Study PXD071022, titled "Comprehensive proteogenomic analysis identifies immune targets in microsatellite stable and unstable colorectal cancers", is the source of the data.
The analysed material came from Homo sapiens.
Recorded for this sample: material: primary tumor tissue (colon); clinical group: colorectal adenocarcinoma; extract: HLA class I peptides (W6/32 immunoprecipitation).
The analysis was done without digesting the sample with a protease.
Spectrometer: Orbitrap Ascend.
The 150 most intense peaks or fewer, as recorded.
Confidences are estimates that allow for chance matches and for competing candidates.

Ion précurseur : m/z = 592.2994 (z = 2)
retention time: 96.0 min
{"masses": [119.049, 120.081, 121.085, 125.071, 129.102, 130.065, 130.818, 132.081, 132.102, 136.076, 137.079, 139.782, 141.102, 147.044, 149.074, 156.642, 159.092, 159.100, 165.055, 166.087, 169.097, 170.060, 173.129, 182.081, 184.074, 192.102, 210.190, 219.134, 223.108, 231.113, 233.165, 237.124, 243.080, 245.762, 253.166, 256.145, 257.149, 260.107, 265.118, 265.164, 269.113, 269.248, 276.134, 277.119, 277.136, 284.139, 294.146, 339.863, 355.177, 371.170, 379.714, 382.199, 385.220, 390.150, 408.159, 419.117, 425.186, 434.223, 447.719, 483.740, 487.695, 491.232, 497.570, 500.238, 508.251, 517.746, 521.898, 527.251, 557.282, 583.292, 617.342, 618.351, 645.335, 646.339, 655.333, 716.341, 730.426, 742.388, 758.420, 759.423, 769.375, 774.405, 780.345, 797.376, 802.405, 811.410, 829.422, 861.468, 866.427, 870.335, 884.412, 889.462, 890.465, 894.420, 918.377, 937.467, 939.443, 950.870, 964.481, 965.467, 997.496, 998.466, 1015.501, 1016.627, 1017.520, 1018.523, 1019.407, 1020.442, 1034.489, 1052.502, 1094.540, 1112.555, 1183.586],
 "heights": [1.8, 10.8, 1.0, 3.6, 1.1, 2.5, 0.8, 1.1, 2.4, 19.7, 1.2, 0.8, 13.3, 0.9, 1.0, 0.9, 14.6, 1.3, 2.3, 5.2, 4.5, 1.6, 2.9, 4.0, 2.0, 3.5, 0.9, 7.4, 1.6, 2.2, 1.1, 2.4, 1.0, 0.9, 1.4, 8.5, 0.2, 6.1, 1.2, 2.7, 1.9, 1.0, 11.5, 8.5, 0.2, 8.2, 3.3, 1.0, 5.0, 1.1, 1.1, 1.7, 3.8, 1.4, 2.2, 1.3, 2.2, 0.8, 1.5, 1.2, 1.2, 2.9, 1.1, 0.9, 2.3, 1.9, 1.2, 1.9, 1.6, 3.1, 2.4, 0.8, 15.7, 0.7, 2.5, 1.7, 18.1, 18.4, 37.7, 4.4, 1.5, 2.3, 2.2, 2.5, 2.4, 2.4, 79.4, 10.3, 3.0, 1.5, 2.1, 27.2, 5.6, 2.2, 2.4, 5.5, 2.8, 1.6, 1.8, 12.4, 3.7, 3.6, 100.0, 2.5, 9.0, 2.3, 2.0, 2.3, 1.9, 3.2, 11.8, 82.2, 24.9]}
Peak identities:
132.102	y1
219.134	y2
382.199	y3
742.388	y6
829.422	y7
1015.501	y8
508.251	y8^2
1112.555	y9
169.097	b2
355.177	b3
655.333	b6
802.405	b7
965.467	b8
1052.502	b9
811.410	y7-18
997.496	y8-18
998.466	y8-17
1094.540	y9-18
1034.489	b9-18
517.746	b9-18^2
141.102	a2
774.405	a7
937.467	a8
583.292	precursor-18^2
1183.586	precursor
256.145	internal PW-28
284.139	internal PW
371.170	internal PWS
120.081	immonium F
136.076	immonium Y
159.092	immonium W
121.085	immonium F iso1
137.079	immonium Y iso1
257.149	internal PW-28 iso1
Best match: APWSGRFYSL (firm, 99%)
Mods: none
Formula: C57H78N14O14
Calculated mass: 1182.5822 Da
Mass error: +1.7 ppm
Organism: Homo sapiens
Neutral mass: 1182.584 Da
Order not fixed by the main ion series: G5-R6